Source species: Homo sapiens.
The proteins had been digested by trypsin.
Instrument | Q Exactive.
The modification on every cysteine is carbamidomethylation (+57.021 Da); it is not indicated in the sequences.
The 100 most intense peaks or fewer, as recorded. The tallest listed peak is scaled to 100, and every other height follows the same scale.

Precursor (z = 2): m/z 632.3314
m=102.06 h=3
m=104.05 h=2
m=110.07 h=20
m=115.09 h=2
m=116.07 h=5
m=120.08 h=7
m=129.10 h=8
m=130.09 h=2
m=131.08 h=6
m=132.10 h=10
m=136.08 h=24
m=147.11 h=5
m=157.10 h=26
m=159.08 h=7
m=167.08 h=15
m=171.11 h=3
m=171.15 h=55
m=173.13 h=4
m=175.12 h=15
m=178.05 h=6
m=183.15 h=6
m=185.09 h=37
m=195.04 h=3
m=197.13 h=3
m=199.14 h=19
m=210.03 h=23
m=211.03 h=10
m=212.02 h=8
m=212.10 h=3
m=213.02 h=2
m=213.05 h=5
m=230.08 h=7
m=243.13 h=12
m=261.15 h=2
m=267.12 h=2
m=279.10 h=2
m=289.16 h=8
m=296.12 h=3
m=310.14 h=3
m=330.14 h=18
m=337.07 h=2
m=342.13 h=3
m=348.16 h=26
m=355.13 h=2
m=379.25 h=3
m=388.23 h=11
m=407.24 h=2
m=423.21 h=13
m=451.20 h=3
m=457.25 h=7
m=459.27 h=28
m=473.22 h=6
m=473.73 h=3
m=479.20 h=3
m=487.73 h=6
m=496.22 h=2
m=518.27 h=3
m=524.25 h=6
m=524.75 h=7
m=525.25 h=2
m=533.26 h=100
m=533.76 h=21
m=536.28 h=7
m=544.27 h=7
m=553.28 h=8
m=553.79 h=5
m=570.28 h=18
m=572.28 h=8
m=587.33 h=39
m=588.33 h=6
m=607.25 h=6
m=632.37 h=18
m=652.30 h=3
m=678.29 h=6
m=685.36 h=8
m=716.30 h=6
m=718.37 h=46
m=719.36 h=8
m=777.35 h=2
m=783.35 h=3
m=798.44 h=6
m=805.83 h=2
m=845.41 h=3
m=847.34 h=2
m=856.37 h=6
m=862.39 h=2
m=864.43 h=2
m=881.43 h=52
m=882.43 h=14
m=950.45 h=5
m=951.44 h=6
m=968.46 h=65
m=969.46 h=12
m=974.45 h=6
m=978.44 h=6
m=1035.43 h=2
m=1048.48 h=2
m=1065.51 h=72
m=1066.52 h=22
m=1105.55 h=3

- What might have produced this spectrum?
  VVPSYMQAVNR [firm]

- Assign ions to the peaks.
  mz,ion
104.05,immonium M
136.08,immonium Y
157.10,internal PS-CO
167.08,internal PS-H2O
171.11,internal AV
171.15,a2
175.12,y1
185.09,internal PS
197.13,internal VP
199.14,b2
289.16,y2
330.14,internal PSY-H2O
348.16,internal PSY
388.23,y3
459.27,y4
479.20,internal PSYM
524.75,y9-NH3²⁺
525.25,y9-NH3²⁺ 13C
533.26,y9²⁺
533.76,y9²⁺ 13C
587.33,y5
588.33,y5 13C
607.25,internal PSYMQ
678.29,internal PSYMQA
718.37,y6
719.36,y6 13C
881.43,y7
882.43,y7 13C
950.45,y8-H2O
951.44,y8-NH3
968.46,y8
969.46,y8 13C
1048.48,y9-NH3
1065.51,y9
1066.52,y9 13C

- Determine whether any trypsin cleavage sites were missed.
  No missed cleavages.

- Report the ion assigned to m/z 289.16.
  The peak at m/z 289.16 is y2: the last 2 residues (NR), charge 1+.

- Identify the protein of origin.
  Importin-4 (IPO4, Q8TEX9), residues 751 to 761.